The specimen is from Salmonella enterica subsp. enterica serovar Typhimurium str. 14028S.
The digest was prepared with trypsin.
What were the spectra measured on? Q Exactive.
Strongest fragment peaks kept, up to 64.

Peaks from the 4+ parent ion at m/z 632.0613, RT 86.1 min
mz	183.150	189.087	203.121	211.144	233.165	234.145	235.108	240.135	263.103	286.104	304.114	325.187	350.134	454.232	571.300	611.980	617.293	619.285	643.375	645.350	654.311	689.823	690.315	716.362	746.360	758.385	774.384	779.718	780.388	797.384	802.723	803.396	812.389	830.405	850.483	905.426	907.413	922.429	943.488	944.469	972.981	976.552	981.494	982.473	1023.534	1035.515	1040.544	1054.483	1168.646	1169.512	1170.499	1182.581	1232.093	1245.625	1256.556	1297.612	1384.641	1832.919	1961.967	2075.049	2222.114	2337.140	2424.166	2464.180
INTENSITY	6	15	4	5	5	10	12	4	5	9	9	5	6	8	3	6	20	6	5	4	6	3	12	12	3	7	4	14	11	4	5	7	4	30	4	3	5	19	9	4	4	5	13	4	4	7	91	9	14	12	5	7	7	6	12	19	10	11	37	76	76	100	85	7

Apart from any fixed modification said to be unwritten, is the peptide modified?
The answer is no.

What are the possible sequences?
TSDFIESREYEKPLNVYGYSK, 0.99

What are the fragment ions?
y19	2337.140
y9	1040.544
y20	2424.166
y18	2222.114
y17	2075.049
y16	1961.967
y7	830.405
y5	617.293
b2	189.087
y10	1168.646
y19+++	779.718
y16++	981.494
y6	716.362
int. DF-CO	235.108
y15	1832.919
y2	234.145
b3-H2O	286.104
y8	943.488
b3	304.114
y4	454.232
int. SDF	350.134
int. PL-CO	183.150
int. DF	263.103
int. PLN	325.187
int. PL	211.144
y7-H2O	812.389
y16-NH3++	972.981

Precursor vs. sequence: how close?
Calculated m/z 632.0603 implies an error of +1.5 ppm.

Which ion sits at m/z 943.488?
The peak at m/z 943.488 comes from y8, that is, the last 8 residues (LNVYGYSK), charge 1+.

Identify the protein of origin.
ADP-L-glycero-D-manno-heptose-6-epimerase (hldD, P67912, Salmonella typhimurium), residues 124 to 144; number of other genes with the same peptide: 3.